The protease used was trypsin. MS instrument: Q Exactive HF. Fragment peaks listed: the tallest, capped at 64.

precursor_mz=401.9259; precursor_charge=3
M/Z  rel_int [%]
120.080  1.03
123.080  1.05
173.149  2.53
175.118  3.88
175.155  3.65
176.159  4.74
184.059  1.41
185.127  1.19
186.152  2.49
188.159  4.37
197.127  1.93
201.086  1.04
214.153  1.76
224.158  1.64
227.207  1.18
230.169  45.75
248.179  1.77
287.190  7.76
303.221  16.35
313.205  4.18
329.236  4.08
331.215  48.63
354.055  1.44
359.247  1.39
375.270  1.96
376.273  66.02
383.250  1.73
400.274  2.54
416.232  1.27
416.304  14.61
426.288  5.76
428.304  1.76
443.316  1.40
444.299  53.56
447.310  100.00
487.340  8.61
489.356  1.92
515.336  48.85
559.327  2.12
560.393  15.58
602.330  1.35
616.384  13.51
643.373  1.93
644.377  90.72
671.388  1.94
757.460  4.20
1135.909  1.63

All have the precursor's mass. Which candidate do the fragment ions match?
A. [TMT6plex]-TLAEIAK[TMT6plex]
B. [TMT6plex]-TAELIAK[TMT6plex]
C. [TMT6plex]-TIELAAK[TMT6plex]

A. Matching b and y ions: 9 for A, 7 for B and 6 for C.

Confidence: firm, 98%
Fragment annotation:
185.13,int LA
201.09,int AE
224.16,y2++
230.17,intact tag
303.22,a1+
331.22,b1+
359.25,y1-NH3+
376.27,y1+
416.30,a2+
426.29,b2-H2O+
444.30,b2+
447.31,y2+
487.34,a3+
515.34,b3+
560.39,y3+
616.38,a4+
644.38,b4+
757.46,b5+